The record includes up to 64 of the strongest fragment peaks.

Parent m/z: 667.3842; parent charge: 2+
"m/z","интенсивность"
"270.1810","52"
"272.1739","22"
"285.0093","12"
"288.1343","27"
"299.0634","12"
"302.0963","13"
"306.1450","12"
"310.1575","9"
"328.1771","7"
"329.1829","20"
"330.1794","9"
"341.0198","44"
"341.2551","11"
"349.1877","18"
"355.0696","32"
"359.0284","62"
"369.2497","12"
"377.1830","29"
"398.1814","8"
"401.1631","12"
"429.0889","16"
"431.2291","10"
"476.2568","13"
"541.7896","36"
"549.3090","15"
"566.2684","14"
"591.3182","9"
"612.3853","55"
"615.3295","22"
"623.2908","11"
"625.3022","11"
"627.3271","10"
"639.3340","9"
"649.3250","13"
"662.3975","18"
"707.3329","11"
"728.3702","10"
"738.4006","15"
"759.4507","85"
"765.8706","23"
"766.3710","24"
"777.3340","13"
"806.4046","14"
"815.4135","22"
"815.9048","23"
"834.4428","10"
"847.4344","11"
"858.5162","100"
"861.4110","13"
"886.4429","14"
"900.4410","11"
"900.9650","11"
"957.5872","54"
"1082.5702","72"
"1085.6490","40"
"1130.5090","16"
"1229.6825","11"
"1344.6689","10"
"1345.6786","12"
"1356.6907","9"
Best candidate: FTGAVVFPIINR [0.99]
PTMs: none; Molecular formula: C64H100N16O15; Monoisotopic mass: 1332.7554 Da; Precursor error: -1.2 ppm; Explained intensity: 38%; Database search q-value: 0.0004; Precursor neutral mass: 1332.754 Da; Cleavage: one end was not made by the enzyme
Annotation:
ion	m/z
internal AVV	270.1810
b3-H2O+	288.1343
b3+	306.1450
internal TGAV	329.1829
a4+	349.1877
b4+	377.1830
b5+	476.2568
y5+	612.3853
y6+	759.4507
y7+	858.5162
y8+	957.5872
y10+	1085.6490

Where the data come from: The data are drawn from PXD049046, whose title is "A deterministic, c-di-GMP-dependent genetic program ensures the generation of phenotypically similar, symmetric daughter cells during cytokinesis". Organism(s): Myxococcus xanthus. The sample: material: cells; treatment: biotin 100 µM and cephalexin 35 µg/ml; time: 4 h; medium: 1% CTT liquid medium; extract: streptavidin enrichment of biotinylated proteins, on-bead tryptic digest. Cleaved with trypsin. Recorded with HCD fragmentation (instrument: Orbitrap Exploris 480).